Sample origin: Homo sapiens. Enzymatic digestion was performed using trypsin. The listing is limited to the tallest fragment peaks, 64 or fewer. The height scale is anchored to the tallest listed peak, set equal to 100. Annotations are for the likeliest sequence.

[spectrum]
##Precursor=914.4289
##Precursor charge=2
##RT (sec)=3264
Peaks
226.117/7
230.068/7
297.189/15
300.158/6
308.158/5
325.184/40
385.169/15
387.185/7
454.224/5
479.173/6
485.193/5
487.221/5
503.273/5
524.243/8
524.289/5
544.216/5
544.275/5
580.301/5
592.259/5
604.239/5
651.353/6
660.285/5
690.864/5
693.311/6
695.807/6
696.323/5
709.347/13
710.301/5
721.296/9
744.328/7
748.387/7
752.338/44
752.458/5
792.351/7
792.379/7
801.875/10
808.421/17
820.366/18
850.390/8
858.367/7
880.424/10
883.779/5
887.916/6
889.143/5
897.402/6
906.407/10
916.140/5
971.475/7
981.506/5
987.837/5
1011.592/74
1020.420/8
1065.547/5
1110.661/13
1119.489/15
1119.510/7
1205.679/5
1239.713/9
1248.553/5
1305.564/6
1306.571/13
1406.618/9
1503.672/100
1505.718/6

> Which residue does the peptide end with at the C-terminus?
Arginine, R.

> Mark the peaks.
524.24 = y_4; 710.30 = y_6; 1020.42 = y_8; 1119.51 = y_9; 1248.55 = y_10; 1305.56 = y_11; 1406.62 = y_12; 1503.67 = y_13; 752.34 = y_13^2; 801.88 = y_14^2; 850.39 = y_15^2; 226.12 = b_2; 325.18 = b_3; 580.30 = b_6; 709.35 = b_7; 808.42 = b_8; 971.48 = b_9; 297.19 = a_3; 385.17 = internal-PTGE; 387.19 = internal-TGEV

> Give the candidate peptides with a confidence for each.
(+57.02)-APVPTGEVYFADSFDR
Confidence: probable

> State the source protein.
Calnexin (CANX, P27824), residues 62 to 77.